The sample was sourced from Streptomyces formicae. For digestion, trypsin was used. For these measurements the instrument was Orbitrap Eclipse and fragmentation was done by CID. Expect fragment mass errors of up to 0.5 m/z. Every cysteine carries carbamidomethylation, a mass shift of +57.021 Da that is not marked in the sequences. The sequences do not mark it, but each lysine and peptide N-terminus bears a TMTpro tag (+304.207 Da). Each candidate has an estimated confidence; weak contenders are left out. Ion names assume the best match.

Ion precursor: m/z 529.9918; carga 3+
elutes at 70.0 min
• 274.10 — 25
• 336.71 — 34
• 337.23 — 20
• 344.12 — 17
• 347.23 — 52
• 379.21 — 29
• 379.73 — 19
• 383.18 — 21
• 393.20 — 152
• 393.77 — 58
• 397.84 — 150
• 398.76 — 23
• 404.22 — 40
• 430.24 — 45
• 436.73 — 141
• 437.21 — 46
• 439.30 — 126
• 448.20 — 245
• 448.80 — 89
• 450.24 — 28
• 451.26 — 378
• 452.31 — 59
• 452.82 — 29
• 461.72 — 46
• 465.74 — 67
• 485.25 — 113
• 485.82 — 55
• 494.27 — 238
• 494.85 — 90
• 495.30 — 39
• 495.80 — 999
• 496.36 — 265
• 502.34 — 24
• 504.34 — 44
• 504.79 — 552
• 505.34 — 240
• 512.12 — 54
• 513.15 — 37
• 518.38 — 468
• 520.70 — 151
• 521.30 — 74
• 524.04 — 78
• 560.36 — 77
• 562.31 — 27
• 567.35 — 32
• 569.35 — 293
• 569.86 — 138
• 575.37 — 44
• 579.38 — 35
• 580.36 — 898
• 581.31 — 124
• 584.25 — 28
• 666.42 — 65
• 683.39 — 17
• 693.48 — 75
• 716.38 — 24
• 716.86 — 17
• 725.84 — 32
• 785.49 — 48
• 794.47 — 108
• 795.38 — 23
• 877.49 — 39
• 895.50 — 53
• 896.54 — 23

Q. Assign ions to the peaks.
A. 397.84 is b4++ or y4++, 439.30 is b5-H2O++, 448.20 is b5++, 451.26 is y1, 452.31 is y1 13C, 495.80 is b6-H2O++, 504.79 is b6++, 562.31 is y2-H2O, 567.35 is b2, 569.35 is b7++, 580.36 is y2, 581.31 is y2 13C, 666.42 is b3, 693.48 is y3, 794.47 is y4 or b4, 877.49 is b5-H2O, 895.50 is b5, 896.54 is b5 13C

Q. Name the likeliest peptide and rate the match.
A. YVVQTLEK
Match probability: 99%
Runners-up: none

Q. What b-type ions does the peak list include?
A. b2, b3, b5, b6 and b7.